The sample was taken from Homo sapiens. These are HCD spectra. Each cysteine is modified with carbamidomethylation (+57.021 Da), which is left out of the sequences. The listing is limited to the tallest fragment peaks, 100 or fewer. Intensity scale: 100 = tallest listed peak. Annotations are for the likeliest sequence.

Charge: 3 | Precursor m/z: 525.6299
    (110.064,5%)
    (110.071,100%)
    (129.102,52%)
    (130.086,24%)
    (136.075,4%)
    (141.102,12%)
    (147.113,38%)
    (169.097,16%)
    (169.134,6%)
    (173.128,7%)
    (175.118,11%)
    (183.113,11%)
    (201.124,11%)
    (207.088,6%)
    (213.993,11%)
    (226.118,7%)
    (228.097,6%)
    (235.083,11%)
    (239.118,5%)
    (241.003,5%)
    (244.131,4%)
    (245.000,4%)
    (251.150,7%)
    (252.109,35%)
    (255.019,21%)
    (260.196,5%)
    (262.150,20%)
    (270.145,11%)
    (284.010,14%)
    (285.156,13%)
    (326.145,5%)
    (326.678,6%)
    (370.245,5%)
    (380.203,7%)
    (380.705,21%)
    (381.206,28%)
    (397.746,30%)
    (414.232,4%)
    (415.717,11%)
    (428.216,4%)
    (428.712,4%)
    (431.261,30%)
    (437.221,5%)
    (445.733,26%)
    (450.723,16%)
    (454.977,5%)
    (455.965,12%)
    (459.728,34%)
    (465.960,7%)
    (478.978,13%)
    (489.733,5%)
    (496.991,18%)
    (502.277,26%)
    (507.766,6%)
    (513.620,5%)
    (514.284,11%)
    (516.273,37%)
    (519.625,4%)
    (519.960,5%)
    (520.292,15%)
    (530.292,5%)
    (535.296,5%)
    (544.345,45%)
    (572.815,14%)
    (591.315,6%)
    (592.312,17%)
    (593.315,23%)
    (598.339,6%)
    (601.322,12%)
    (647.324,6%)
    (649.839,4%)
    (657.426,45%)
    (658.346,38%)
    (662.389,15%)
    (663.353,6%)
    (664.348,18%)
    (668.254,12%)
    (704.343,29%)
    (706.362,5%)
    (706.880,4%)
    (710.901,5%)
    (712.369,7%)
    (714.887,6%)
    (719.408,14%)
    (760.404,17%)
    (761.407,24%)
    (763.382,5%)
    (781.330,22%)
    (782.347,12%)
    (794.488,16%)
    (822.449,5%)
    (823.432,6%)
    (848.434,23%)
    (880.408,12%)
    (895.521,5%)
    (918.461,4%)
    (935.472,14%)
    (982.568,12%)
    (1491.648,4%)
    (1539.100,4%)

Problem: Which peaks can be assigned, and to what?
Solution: y(1) (147.113); y(2) (260.196); y(4) (431.261); y(5) (544.345); y(6) (657.426); y(7) (794.488); y(7)^2 (397.746); y(9) (982.568); y(11)^2 (598.339); y(12)^2 (662.389); y(13)^2 (719.408); b(2) (252.109); b(3) (380.203); b(5) (593.315); b(8) (918.461); b(8)^2 (459.728); b(9)^2 (516.273); b(10)^2 (572.815); b(11)^2 (601.322); b(12)^2 (658.346); b(13)^2 (714.887); y(1)-H2O (129.102); y(1)-NH3 (130.086); y(4)-NH3 (414.232); y(13)-NH3^2 (710.901); b(2)-NH3 (235.083); b(7)-H2O (763.382); b(8)-H2O^2 (450.723); b(9)-NH3^2 (507.766); b(11)-H2O^2 (592.312); b(12)-NH3^2 (649.839); parent-H2O^3 (519.625); parent-NH3^3 (519.960); internal-HL (251.150); internal-IGN (285.156); internal-STH (326.145); immonium H (110.071)

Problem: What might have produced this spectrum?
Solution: HNKNVSTHLIGNIK 99%